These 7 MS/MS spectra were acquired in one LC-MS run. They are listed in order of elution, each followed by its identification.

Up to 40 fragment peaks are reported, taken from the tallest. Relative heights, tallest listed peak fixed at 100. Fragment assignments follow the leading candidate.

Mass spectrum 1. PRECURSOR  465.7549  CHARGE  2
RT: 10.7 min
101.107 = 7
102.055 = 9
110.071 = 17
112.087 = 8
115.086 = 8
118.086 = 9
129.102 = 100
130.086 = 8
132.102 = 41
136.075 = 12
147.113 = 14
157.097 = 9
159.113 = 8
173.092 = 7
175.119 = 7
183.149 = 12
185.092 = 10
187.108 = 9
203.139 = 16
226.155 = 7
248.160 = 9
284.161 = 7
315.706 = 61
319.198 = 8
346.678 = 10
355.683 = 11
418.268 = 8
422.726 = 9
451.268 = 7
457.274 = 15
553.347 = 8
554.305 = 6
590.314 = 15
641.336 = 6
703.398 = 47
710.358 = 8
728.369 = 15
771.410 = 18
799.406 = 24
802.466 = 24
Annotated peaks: Imm-R-17 (112.087) | y1 (132.102) | b2 (173.092) | y2 (203.139) | b7-18^2 (355.683) | b5 (554.305) | b6 (641.336) | b7-18 (710.358) | b7 (728.369) | a8 (771.410) | b8 (799.406)
Rank 1: TARPQSSAL
Confidence: 0.95

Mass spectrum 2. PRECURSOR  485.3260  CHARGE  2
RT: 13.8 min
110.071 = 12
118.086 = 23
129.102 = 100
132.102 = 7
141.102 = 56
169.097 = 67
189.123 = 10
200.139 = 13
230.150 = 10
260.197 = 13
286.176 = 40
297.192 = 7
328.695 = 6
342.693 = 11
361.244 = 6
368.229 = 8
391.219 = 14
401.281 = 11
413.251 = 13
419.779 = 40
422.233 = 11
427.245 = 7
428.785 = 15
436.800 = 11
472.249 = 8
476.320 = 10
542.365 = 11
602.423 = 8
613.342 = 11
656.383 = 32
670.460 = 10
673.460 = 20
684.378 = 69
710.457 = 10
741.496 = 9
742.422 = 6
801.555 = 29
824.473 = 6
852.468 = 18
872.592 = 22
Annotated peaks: y1 (132.102) | a2 (141.102) | b2 (169.097) | AK internal (200.139) | TK internal (230.150) | y2 (260.197) | b3 (297.192) | y3 (361.244) | b4 (368.229) | y7^2 (401.281) | b8^2 (419.779) | y8^2 (436.800) | precursor-18^2 (476.320) | y5 (602.423) | y6 (673.460) | b7 (710.457) | y7 (801.555) | y8 (872.592)
Rank 1: PAKAKLTKL
Confidence: 0.99

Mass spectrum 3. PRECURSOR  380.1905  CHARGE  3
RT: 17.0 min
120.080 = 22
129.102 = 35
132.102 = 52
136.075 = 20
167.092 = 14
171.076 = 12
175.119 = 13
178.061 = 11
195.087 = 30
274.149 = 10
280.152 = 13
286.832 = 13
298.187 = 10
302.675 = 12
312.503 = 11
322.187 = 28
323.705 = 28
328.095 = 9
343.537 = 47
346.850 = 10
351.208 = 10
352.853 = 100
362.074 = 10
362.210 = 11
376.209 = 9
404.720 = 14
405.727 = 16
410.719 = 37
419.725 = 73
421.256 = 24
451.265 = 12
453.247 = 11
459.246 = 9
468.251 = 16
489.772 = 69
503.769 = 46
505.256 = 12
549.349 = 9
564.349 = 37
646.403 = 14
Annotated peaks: Imm-F (120.080) | y1 (175.119) | y2 (322.187) | y5^2 (323.705) | y3 (421.256) | y8^2 (505.256) | y4 (549.349) | y5 (646.403)
Rank 1: ESM[Oxidation]EPKVFR
Confidence: 0.99

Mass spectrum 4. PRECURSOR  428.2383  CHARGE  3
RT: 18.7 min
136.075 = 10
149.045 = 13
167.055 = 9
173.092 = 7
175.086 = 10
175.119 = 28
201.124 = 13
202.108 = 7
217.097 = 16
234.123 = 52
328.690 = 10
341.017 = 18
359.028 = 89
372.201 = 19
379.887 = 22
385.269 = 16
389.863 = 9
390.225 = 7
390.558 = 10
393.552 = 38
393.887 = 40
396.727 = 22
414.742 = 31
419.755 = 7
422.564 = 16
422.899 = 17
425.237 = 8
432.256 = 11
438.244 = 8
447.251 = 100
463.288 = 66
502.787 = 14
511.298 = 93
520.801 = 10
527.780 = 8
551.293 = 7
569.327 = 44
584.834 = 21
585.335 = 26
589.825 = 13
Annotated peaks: y1 (175.119) | a2 (234.123) | b3-18 (372.201) | y10^3 (390.225) | y7^2 (396.727) | precursor-17^3 (422.564) | precursor-17^3+i (422.899) | y8-18^2 (438.244) | y8^2 (447.251) | y9-17^2 (502.787) | y9^2 (511.298) | y10^2 (584.834) | y10^2+i (585.335)
Rank 1: NFKTAATFARR
Confidence: 0.99

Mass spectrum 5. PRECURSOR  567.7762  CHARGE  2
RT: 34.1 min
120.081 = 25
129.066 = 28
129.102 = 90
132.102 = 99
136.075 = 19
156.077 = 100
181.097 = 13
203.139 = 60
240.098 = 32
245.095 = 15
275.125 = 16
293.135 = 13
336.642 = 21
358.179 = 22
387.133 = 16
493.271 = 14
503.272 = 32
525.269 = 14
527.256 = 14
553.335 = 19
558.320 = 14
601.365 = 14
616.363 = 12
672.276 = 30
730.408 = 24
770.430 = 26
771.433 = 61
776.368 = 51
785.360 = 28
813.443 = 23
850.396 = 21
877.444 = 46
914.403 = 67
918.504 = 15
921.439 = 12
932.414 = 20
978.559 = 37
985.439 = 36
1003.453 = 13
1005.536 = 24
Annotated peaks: y1 (132.102) | y2 (203.139) | b2-18 (240.098) | b5-18^2 (336.642) | b3-18 (387.133) | y5 (601.365) | b5-18 (672.276) | y6 (730.408) | b6-18 (785.360) | y7-64 (813.443) | y7 (877.444) | b7-18 (914.403) | b7 (932.414) | b8-18 (985.439) | b8 (1003.453)
Rank 1: EQM[Oxidation]ERLEAL
Confidence: 0.99

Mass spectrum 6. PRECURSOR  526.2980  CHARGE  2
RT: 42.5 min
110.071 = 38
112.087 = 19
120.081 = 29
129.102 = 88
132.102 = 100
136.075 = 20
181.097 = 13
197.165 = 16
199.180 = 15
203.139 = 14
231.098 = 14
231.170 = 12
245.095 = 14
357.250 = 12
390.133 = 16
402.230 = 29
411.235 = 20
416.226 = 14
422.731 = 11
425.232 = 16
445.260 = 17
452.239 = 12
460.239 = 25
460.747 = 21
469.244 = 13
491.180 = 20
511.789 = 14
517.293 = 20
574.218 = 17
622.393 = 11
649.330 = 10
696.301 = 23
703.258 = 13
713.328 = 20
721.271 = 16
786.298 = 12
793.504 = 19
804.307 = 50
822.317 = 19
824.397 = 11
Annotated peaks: Imm-H (110.071) | Imm-R-17 (112.087) | y1 (132.102) | y2 (203.139) | a2 (231.098) | b7-18^2 (416.226) | b7^2 (425.232) | b8-17^2 (452.239) | b8^2 (460.747) | precursor-18^2 (517.293) | y7 (793.504)
Rank 1: EEALRLHAL
Confidence: 0.90

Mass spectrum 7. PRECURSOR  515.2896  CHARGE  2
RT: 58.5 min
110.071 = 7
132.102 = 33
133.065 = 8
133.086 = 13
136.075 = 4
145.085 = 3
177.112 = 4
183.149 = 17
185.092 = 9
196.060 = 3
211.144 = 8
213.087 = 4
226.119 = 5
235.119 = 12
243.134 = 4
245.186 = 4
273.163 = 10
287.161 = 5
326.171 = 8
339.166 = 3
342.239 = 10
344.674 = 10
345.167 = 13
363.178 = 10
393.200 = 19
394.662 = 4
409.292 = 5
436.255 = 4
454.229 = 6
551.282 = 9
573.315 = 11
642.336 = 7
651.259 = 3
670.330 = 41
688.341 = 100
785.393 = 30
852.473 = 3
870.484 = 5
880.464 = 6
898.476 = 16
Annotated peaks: Imm-H (110.071) | y1 (132.102) | PI-28 internal (183.149) | DP-28 internal (185.092) | PI internal (211.144) | DP internal (213.087) | PQ internal (226.119) | b2 (235.119) | y2 (245.186) | b5^2 (287.161) | PID internal (326.171) | y3 (342.239) | b6^2 (344.674) | b3-18 (345.167) | b3 (363.178) | b7^2 (393.200) | PQPI internal (436.255) | QPID internal (454.229) | PQPID internal (551.282) | b5 (573.315) | b6-18 (670.330) | b6 (688.341) | b7 (785.393) | a8 (870.484) | b8-18 (880.464) | b8 (898.476)
Rank 1: HPQPIDPLL
Confidence: 0.95

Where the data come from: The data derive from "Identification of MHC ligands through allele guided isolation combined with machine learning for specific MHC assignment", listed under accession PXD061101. Sample species: Homo sapiens. Sample details: strain: LP-1; material: cell line MHC class I immunopeptides; extract: 20% acetonitrile C18 elution. Digestion enzyme: none used. Setup: Q Exactive, HCD.